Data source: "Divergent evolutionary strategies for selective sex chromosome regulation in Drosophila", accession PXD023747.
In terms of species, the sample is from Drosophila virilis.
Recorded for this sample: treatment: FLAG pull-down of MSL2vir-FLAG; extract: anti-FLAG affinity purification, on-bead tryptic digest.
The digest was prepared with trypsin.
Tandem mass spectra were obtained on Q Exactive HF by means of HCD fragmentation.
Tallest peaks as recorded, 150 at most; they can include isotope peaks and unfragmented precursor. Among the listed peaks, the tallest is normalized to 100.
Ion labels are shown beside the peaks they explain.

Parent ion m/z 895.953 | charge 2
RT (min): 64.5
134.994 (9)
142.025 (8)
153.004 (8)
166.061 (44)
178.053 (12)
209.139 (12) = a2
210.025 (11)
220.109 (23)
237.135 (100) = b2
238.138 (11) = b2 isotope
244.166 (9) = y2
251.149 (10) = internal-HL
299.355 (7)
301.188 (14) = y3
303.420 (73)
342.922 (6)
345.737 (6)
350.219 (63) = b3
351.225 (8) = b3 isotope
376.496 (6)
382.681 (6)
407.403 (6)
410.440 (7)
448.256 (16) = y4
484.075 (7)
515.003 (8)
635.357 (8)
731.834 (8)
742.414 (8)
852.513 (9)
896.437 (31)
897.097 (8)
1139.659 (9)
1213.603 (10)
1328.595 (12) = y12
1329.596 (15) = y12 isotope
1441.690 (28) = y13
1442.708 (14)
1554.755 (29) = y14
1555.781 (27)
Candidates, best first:
1. VHLLDTESFDSVFGPK - 0.90
Modifications: none
Calculated monoisotopic mass: 1789.8887 Da
Intensity explained: 46%
Backbone bonds with an ion: 6 of 15
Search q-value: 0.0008
From protein: Nucleolar GTP-binding protein 2 (Dvir\GJ20899, B4LQ36)
Location: 137-152
Species: Drosophila virilis